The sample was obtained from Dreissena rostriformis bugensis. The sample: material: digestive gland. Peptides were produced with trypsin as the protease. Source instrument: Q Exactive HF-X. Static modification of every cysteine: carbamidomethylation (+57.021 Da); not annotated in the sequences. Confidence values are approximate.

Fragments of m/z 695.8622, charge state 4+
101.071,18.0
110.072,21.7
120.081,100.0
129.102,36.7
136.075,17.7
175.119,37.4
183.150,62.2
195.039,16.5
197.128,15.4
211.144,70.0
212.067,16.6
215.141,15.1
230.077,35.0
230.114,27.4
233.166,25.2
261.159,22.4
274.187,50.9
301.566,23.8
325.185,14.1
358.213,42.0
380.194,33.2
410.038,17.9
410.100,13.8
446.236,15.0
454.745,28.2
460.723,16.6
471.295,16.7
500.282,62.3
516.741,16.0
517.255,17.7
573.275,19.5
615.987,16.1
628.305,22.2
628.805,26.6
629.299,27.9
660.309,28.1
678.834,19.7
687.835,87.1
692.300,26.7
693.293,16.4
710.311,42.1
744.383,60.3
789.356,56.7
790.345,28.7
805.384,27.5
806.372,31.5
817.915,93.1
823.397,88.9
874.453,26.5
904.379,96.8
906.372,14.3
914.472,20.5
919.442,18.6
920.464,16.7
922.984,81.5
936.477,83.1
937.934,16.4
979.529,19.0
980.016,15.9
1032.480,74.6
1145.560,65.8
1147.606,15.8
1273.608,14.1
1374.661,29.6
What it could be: {"DNTIEHLLPLFLTQLKDECPEVR": "high"}
PTMs: only the fixed ones; Precursor error: -0.6 ppm; Share of listed intensity explained: 82%; Source protein: Phosphatase PP2A regulatory subunit A/Splicing factor 3B subunit 1-like HEAT repeat domain-containing protein (DPMN_058194, A0A9D4C1Q3); Measured neutral mass: 2779.420 Da; Order not shown by the fragments: D1-N2, T3-H6, P20-E21
Assignments:
- 175.119: y1
- 274.187: y2
- 500.282: y4
- 660.309: y5
- 789.356: y6
- 904.379: y7
- 1032.480: y8
- 516.741: y8++
- 1145.560: y9
- 573.275: y9++
- 1273.608: y10
- 1374.661: y11
- 687.835: y11++
- 744.383: y12++
- 817.915: y13++
- 874.453: y14++
- 922.984: y15++
- 979.529: y16++
- 230.077: b2
- 710.311: b6
- 823.397: b7
- 936.477: b8
- 628.305: y10-H2O++
- 628.805: y10-NH3++
- 678.834: y11-H2O++
- 914.472: y15-NH3++
- 212.067: b2-H2O
- 692.300: b6-H2O
- 693.293: b6-NH3
- 805.384: b7-H2O
- 806.372: b7-NH3
- 919.442: b8-NH3
- 183.150: int LP-CO
- 211.144: int LP
- 230.114: int TQ
- 233.166: int LF-CO
- 261.159: int LF
- 358.213: int PLF
- 380.194: int IEH
- 471.295: int LPLF
- 101.071: imm Q
- 110.072: imm H
- 120.081: imm F